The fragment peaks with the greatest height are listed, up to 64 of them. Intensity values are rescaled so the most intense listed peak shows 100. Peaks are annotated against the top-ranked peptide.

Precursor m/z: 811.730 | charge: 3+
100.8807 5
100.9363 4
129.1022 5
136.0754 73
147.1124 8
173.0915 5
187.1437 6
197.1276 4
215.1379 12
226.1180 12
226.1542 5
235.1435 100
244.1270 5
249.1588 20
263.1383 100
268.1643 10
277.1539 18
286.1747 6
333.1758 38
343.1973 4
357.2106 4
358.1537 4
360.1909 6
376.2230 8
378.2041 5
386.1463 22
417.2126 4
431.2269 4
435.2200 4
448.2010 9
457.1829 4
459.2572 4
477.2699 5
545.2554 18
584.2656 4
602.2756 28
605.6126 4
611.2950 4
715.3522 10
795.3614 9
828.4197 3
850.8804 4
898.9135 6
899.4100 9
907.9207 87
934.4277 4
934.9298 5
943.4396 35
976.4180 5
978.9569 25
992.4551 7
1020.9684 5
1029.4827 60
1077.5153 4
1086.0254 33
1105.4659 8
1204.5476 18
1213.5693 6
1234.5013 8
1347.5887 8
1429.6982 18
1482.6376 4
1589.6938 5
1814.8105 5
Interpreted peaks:
y1-H2O 129.1022
imm Y 136.0754
y1 147.1124
int. TA 173.0915
int. IT-CO 187.1437
int. IT-H2O 197.1276
int. IT 215.1379
int. PQ 226.1180
int. PK 226.1542
a2 235.1435
int. TAA 244.1270
int. YI-CO 249.1588
b2 263.1383
int. LGP 268.1643
int. YI 277.1539
int. ITA 286.1747
y3 333.1758
int. ITAA 357.2106
int. YIT-H2O 360.1909
b3 376.2230
int. YIT 378.2041
int. PQC[Carbamidomethyl] 386.1463
int. YLGP 431.2269
y4 448.2010
int. APQC[Carbamidomethyl] 457.1829
b4-H2O 459.2572
b4 477.2699
y5 545.2554
y6-H2O 584.2656
y6 602.2756
int. PQC[Carbamidomethyl]PK 611.2950
y7 715.3522
y14++ 795.3614
y15-NH3++ 850.8804
y16-H2O++ 898.9135
y16-NH3++ 899.4100
y16++ 907.9207
y17-H2O++ 934.4277
y17-NH3++ 934.9298
y17++ 943.4396
y18++ 978.9569
y9 992.4551
y19-NH3++ 1020.9684
y19++ 1029.4827
y20-NH3++ 1077.5153
y20++ 1086.0254
y11 1204.5476
y13 1429.6982
Candidate: VYITAAPQC[Carbamidomethyl]PKPDNYLGPN[Deamidated]GEK - near certain
Modifications: carbamidomethylation on C9 and deamidation on N19
Chemical formula: C108H165N27O35S
Theoretical neutral mass: 2432.1682 Da
Bonds covered: 15 of 21
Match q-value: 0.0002
Order taken from the database: V1-Y2, P7-Q8, P10-K11, P12-D13, N14-Y15, G20-E21

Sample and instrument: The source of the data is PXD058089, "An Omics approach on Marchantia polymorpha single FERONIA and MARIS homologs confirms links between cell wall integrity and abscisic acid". The material is from Marchantia polymorpha. Recorded for this sample: run type: fraction series; material: thallus with rhizoids; pooled conditions: Tak-1, Tak-2, Mpfer-1, Mpmri-1; extract: strong cation exchange fractionation; fraction: SCX fraction 5. The peptides come from proteins digested with trypsin. Instrument and fragmentation method: Q Exactive Plus, HCD.